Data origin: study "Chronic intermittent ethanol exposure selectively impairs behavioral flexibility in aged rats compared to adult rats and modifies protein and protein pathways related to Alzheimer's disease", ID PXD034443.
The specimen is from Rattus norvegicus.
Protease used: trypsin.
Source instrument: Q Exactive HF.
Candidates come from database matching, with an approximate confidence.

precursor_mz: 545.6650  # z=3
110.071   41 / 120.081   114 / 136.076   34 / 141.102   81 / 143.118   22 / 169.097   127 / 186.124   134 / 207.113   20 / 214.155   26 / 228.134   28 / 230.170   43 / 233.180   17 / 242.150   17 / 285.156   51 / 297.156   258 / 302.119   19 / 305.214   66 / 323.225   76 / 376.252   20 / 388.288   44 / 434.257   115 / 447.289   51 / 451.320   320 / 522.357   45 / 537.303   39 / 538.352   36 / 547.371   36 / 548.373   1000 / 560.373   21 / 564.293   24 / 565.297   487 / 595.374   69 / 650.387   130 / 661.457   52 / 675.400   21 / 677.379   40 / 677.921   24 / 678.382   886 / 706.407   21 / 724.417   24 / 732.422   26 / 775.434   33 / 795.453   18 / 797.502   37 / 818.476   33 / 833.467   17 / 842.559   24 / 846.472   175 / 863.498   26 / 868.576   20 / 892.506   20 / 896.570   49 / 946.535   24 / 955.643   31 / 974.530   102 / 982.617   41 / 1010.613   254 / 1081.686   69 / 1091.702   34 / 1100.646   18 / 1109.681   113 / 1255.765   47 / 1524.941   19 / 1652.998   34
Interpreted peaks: 548.37 = y2+ | 678.38 = b3+ | 565.30 = b2+ | 451.32 = y1+ | 297.16 = internal-PAQ | 846.47 = b5+ | 650.39 = a3+ | 169.10 = internal-PA | 434.26 = b1+ | 974.53 = b6+ | 141.10 = internal-PA-CO | 305.21 = intact tag | 661.46 = y3+ | 537.30 = a2+ | 775.43 = b4+ | 818.48 = a5+ | 214.16 = internal-QL-CO | 946.54 = a6+ | 242.15 = internal-QL
Peptide matches:
1) [TMTpro]-EMIPAQLPK[TMTpro], 99%
Mods: a TMTpro tag on the N-terminus and a TMTpro tag on K9 | Error: +0.6 ppm | Matched intensity: 67% | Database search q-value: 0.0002 | Protein match: 2-hydroxyacyl-CoA lyase 2 (Ilvbl, A6K931) | Organism: Rattus norvegicus | Measured neutral mass: 1633.973 Da | Order not shown by the fragments: none